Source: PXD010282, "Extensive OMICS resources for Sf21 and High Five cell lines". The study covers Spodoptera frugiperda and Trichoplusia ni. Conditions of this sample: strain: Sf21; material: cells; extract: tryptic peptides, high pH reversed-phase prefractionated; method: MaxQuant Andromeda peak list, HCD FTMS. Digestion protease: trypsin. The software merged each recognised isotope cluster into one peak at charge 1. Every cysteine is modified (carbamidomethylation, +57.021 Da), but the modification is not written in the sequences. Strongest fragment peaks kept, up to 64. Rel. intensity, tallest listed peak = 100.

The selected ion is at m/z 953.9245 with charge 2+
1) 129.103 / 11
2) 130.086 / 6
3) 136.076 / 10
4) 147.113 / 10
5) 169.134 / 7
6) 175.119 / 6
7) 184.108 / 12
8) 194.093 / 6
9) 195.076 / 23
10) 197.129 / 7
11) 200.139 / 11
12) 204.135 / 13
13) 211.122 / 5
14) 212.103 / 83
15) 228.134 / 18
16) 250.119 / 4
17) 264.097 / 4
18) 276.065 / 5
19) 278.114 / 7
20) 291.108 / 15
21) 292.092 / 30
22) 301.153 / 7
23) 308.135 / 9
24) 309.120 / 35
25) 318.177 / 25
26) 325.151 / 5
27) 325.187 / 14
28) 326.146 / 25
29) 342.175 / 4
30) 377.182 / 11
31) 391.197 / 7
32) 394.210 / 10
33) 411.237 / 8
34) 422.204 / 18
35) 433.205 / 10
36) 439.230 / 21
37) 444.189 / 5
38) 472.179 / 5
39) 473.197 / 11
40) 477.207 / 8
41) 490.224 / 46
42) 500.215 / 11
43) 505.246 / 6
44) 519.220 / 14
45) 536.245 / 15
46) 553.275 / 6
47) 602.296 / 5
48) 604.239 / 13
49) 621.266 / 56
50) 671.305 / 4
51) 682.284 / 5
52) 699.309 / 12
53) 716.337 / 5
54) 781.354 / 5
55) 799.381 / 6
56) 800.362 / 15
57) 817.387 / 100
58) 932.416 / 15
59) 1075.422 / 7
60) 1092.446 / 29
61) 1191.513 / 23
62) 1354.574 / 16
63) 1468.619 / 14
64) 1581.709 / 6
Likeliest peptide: NPNLNYVCDPVMGDNGK (99%)
Monoisotopic mass: 1905.8349 Da | Precursor error: -0.3 ppm | Intensity explained: 87% | Protein: Pyridoxal kinase (LOC118269216, A0A2H1V1A9) | Species: Spodoptera frugiperda
Explained peaks: 817.387 (y8) | 212.103 (b2) | 621.266 (y6) | 490.224 (y5) | 309.120 (b3-NH3) | 1092.446 (y10) | 318.177 (y3) | 326.146 (b3) | 195.076 (b2-NH3) | 1191.513 (y11) | 439.230 (b4) | 422.204 (b4-NH3) | 228.134 (int(NL)) | 1354.574 (y12) | 800.362 (y8-NH3) | 932.416 (y9) | 536.245 (b5-NH3) | 325.187 (int(PNL)) | 1468.619 (y13) | 204.135 (y2) | 604.239 (y6-NH3) | 184.108 (a2) | 699.309 (b6-NH3) | 473.197 (y5-NH3) | 377.182 (int(NYV)) | 129.103 (y1-H2O) | 500.215 (int(PVMGD)) | 200.139 (int(NL-CO)) | 433.205 (y4) | 136.076 (Imm-Y) | 147.113 (y1) | 308.135 (b3-H2O) | 411.237 (a4) | 301.153 (y3-NH3) | 278.114 (int(NY)) | 391.197 (int(LNY)) | 1075.422 (y10-NH3) | 197.129 (int(PV)) | 169.134 (int(PV-CO)) | 1581.709 (y14) | 553.275 (b5) | 194.093 (b2-H2O) | 130.086 (y1-NH3) | 799.381 (y8-H2O) | 716.337 (b6) | 276.065 (int(CD)) | 602.296 (int(PNLNY)) | 250.119 (int(NY-CO)) | 342.175 (int(NLN))